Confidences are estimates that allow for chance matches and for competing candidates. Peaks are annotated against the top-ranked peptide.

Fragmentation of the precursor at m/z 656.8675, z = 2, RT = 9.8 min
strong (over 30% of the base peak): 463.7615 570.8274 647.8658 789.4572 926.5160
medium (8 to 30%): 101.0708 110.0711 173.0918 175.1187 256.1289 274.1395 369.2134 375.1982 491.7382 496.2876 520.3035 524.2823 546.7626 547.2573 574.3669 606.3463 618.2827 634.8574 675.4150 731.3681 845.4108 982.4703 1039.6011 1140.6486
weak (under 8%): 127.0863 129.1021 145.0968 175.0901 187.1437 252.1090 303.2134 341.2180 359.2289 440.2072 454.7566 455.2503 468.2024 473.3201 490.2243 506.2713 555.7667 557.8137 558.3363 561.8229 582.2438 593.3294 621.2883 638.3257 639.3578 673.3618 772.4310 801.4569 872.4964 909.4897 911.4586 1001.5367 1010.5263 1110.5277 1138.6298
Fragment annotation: imm H (110.07), a2+ (145.10), b2+ (173.09), y1+ (175.12), int(HN) (252.11), b3-H2O+ (256.13), b3+ (274.14), y2+ (303.21), b4-H2O+ (369.21), y8-H2O++ (454.76), y8-NH3++ (455.25), y8++ (463.76), y4+ (473.32), a5+ (496.29), b5-H2O+ (506.27), y9++ (520.30), b5+ (524.28), y10-H2O++ (561.82), y10++ (570.83), y5+ (574.37), y11++ (606.35), b6+ (638.33), precursor-H2O++ (647.87), y6+ (675.42), y7-NH3+ (772.43), y7+ (789.46), y8-NH3+ (909.49), b9+ (911.46), y8+ (926.52), b10+ (1010.53), y9+ (1039.60), b11+ (1138.63), y10+ (1140.65)
Best candidate: TATIHNTTAVKR
Confidence: very strong, 99%
Modified residues: none; Elemental formula: C55H97N19O18; Error: -4.1 ppm; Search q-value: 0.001; From protein: Large ribosomal subunit protein bL17 (rplQ, B2UL54); Species: Akkermansia muciniphila; Observed mass: 1311.720 Da; Order not shown by the fragments: none

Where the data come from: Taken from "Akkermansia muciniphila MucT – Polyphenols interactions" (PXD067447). The sample material stems from Akkermansia muciniphila ATCC BAA-835. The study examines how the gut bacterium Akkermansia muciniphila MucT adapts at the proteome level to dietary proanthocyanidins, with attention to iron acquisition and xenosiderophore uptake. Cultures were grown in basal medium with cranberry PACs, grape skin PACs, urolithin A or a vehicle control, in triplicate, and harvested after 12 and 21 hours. Conditions of this sample: strain: MucT (ATCC BAA-835); material: cells; medium: basal medium; treatment: vehicle control; time: 21 h. Digest: trypsin. Setup: Orbitrap Exploris 480, HCD.